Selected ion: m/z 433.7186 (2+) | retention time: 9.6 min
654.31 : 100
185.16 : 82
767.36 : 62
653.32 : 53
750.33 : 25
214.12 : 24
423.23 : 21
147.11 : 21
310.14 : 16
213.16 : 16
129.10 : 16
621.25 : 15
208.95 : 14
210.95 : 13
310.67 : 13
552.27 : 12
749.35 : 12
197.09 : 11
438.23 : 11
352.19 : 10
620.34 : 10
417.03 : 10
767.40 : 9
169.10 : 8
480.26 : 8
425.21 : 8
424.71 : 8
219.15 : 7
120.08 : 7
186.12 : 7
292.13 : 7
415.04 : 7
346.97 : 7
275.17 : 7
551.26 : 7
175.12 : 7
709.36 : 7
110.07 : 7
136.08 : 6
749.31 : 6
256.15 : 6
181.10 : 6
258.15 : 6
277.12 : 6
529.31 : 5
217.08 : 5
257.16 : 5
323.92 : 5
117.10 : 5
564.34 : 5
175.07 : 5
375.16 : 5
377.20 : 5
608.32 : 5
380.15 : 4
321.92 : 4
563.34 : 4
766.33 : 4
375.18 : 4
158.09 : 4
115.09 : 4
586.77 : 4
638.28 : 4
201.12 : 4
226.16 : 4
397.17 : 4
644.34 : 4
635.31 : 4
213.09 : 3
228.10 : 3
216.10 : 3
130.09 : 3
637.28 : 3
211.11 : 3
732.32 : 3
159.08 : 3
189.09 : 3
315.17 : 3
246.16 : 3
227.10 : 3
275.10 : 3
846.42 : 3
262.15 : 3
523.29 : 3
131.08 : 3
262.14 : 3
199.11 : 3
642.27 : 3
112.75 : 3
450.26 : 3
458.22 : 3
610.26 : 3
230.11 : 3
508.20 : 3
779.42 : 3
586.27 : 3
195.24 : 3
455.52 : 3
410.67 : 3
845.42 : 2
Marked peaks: 147.11: y1; 310.14: y2; 423.23: y3; 552.27: y4; 653.32: y5; 767.36: y6; 214.12: b2; 315.17: b3; 129.10: y1-H2O; 130.09: y1-NH3; 635.31: y5-H2O; 749.35: y6-H2O; 750.33: y6-NH3; 375.18: y6-H2O++; 197.09: b2-NH3; 186.12: a2; 424.71: precursor-H2O++; 425.21: precursor-NH3++; 458.22: internal NTEL
Possible identities:
1. VNTELM[Dioxidation]K	90%
Mods: dioxidation on M6 | Elemental formula: C35H63N9O14S | Monoisotopic mass: 865.4215 Da | Error: +1.3 ppm | Cleavages seen: 6 of 6 | Species: Homo sapiens | Neutral mass: 865.423 Da | Residues whose order the peaks leave open: none

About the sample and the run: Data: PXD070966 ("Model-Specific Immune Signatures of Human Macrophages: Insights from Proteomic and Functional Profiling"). organism=Homo sapiens. Conditions of this sample: material: PBMC-derived macrophages; treatment: untreated; time: 48 h; medium: RPMI-1640 with 5% human serum and M-CSF. Proteins were digested with trypsin. Recorded with HCD fragmentation (instrument: Orbitrap Exploris 480).